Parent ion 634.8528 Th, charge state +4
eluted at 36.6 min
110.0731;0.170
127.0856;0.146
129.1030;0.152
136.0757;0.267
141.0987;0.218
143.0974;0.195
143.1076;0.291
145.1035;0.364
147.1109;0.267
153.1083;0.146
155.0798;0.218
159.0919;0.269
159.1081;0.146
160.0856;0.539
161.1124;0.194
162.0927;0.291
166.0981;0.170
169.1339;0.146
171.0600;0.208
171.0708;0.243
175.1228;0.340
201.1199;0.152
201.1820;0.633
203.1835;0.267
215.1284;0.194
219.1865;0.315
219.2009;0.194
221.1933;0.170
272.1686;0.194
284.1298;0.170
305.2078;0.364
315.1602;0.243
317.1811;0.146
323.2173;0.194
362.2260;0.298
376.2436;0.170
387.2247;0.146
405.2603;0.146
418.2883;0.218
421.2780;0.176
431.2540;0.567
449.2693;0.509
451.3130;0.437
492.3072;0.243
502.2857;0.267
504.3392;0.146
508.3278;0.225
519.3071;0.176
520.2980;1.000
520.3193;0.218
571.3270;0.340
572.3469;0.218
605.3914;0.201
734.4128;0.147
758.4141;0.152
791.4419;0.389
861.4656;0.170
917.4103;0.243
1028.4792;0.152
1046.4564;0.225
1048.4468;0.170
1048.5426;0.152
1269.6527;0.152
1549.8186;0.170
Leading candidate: (+304.21)-GSAITGPVAK(+304.21)EC(+57.02)ADLWPR
ID confidence: good
Modifications: an iTRAQ 8-plex tag on the N-terminus, an iTRAQ 8-plex tag on K10 and carbamidomethylation on C12
Molecular formula: C98[13C]14H182N30[15N]2O32S
Precursor mass error: +3.6 ppm
Matched intensity: 33%
Backbone bonds with an ion: 10 of 17
From protein: Large ribosomal subunit protein uL14 (Rpl23, P62830)
Position in protein: 114-131
Order taken from the database: I4-T5, P7-V8, A9-K10, C12-D14, L15-W16, P17-R18
What each peak is: immonium W 159.0919, y2+ 272.1686, intact tag 305.2078, b1+ 362.2260, b2-H2O+ 431.2540, b2+ 449.2693, a3+ 492.3072, b3-H2O+ 502.2857, b3+ 520.2980, y4+ 571.3270, b5+ 734.4128, b6+ 791.4419, y7+ 917.4103, y8+ 1046.4564, y10+ 1549.8186

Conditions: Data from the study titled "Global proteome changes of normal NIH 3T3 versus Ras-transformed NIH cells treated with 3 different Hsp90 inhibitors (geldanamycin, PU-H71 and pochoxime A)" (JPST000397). The biological material was derived from Mus musculus. The proteins underwent trypsin digestion. Measured on TripleTOF 5600.